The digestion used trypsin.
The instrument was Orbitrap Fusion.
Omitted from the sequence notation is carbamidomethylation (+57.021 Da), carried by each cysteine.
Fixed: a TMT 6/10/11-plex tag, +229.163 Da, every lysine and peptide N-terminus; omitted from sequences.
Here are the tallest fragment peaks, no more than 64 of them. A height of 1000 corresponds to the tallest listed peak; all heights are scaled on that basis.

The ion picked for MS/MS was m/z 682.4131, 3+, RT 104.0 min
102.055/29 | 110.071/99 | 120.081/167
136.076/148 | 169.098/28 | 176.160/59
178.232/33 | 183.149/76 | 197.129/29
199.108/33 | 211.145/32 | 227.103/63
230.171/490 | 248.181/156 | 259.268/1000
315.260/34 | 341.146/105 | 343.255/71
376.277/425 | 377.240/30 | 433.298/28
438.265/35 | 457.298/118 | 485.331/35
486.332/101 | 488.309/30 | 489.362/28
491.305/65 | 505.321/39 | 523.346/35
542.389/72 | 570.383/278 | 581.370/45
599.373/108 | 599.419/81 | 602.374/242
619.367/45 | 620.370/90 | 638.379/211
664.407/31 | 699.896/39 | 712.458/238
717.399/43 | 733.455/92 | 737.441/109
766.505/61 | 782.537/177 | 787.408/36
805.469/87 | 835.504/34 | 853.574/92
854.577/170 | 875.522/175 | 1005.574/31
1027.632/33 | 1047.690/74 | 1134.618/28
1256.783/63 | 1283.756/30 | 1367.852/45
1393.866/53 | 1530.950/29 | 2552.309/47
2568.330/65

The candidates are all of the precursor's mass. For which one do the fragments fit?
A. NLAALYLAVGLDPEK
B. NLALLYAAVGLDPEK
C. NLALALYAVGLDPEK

It is A, NLAALYLAVGLDPEK. The b and y ions that match come to 8 for A, 5 for B and 6 for C.

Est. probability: 0.85
Fragment ions: 376.28 [y1], 505.32 [y2], 602.37 [y3], 717.40 [y4], 457.30 [b2], 599.37 [b4], 712.46 [b5], 875.52 [b6], 102.06 [imm(E)], 136.08 [imm(Y)], 230.17 [cleaved tag]